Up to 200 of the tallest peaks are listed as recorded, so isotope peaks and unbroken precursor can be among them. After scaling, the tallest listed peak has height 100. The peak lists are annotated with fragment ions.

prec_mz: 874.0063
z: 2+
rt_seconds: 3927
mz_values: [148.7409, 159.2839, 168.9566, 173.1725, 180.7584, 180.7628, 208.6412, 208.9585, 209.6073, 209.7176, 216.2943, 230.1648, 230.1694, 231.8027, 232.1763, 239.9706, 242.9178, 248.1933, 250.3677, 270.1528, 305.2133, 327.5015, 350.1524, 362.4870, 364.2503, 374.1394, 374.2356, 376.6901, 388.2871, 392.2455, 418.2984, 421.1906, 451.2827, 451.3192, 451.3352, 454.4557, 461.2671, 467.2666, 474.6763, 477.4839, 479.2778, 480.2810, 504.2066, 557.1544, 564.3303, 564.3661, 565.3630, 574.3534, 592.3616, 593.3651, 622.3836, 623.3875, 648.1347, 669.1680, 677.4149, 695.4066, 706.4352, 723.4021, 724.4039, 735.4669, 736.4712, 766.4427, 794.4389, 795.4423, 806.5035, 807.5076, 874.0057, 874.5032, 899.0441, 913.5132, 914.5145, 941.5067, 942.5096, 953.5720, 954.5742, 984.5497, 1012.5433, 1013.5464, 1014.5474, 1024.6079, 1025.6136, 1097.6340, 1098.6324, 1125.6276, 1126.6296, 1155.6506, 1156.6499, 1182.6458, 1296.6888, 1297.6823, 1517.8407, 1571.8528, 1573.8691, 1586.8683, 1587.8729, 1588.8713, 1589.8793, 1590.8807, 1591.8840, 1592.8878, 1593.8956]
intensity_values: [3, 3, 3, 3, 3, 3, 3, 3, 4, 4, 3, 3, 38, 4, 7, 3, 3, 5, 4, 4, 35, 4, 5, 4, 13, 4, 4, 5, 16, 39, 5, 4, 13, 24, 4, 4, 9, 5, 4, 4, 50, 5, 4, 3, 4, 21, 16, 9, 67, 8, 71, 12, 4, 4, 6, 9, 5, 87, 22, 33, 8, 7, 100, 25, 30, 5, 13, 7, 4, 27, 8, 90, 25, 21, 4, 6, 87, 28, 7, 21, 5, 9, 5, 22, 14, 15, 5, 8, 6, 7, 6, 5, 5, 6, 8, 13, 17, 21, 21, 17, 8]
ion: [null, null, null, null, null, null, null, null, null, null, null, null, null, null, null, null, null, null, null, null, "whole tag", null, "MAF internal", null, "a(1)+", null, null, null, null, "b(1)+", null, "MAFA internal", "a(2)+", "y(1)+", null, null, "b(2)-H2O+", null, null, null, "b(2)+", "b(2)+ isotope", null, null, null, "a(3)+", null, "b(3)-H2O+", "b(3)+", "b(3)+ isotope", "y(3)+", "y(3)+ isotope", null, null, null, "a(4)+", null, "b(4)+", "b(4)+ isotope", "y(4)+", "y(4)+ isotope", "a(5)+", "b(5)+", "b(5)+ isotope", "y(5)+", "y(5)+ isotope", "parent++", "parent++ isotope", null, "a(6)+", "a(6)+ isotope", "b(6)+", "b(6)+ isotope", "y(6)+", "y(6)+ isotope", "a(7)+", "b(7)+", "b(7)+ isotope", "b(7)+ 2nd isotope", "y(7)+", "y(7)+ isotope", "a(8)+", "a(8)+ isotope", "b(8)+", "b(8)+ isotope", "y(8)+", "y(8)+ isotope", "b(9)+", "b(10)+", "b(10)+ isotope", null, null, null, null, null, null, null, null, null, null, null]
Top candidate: (+304.21)-SSIMAFAIGNK(+304.21)
Match confidence: confident
Mods: a TMTpro tag on the N-terminus and a TMTpro tag on K11
Molecular formula: C66[13C]14H133N15[15N]4O21S
Monoisotopic mass: 1745.9995 Da
Bonds covered: 10 of 10
Protein: Collagen alpha-3(VI) chain (COL6A3, P12111)
Residues: 575-585
Taxon: Homo sapiens
Stretches of unproven order: none

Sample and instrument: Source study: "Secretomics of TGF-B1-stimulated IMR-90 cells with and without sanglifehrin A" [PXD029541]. The biological material was derived from Homo sapiens. Proteolysis: trypsin.